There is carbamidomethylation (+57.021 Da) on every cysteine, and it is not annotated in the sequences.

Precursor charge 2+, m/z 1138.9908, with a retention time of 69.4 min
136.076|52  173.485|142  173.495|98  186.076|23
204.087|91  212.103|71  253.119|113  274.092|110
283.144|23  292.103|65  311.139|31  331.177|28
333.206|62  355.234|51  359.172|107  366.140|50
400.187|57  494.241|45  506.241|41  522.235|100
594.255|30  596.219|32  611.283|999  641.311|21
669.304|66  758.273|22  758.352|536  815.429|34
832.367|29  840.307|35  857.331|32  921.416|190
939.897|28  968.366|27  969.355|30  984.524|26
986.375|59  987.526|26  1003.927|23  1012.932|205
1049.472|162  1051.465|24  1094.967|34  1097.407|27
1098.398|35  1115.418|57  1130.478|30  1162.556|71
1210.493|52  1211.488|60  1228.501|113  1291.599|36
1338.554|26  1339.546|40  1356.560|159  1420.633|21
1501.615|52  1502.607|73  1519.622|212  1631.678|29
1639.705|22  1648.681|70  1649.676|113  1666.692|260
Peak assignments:
| m/z | ion |
|---|---|
| 253.12 | y2 |
| 400.19 | y3 |
| 611.28 | y5 |
| 758.35 | y6 |
| 921.42 | y7 |
| 1049.47 | y8 |
| 1162.56 | y9 |
| 1291.60 | y10 |
| 1420.63 | y11 |
| 596.22 | b5 |
| 857.33 | b7 |
| 986.38 | b8 |
| 1115.42 | b9 |
| 1228.50 | b10 |
| 1356.56 | b11 |
| 1519.62 | b12 |
| 1666.69 | b13 |
| 594.26 | y5-NH3 |
| 840.31 | b7-NH3 |
| 968.37 | b8-H2O |
| 969.36 | b8-NH3 |
| 1097.41 | b9-H2O |
| 1098.40 | b9-NH3 |
| 1210.49 | b10-H2O |
| 1338.55 | b11-H2O |
| 1501.62 | b12-H2O |
| 1502.61 | b12-NH3 |
| 1648.68 | b13-H2O |
| 1649.68 | b13-NH3 |
| 1130.48 | precursor-NH3^2+ |
| 212.10 | internal PN |
| 283.14 | internal YF-CO |
| 311.14 | internal YF |
| 359.17 | internal FPN |
| 506.24 | internal FPNF |
| 522.24 | internal YFPN |
| 136.08 | Y immonium |
| 1211.49 | b10-H2O isotope |
| 1339.55 | b11-H2O isotope |
Interpretation: TYSEDNFEELQYFPNFYA
Estimated confidence: almost certain
Modified residues: none; Formula: C107H137N21O35; Calculated monoisotopic mass: 2275.9586 Da; Explained intensity: 76%; Backbone bonds with an ion: 10 of 17; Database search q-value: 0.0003; Protein match: Secretogranin-3 (SCG3, Q8WXD2); Protein positions: 265-282; Species: Homo sapiens; Observed mass: 2275.967 Da; Specificity: one end was not made by the enzyme; Order not shown by the fragments: T1-D5, N6-F7, P14-N15, Y17-A18

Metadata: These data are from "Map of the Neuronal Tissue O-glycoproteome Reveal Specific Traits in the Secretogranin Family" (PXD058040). The sample is from Homo sapiens. Sample conditions: strain: SH-SY5Y; material: conditioned culture medium (secretome); genotype: wild type; medium: serum-free RPMI. Protein digestion was performed with trypsin. The instrument in this experiment was Orbitrap Fusion; ions were fragmented by HCD.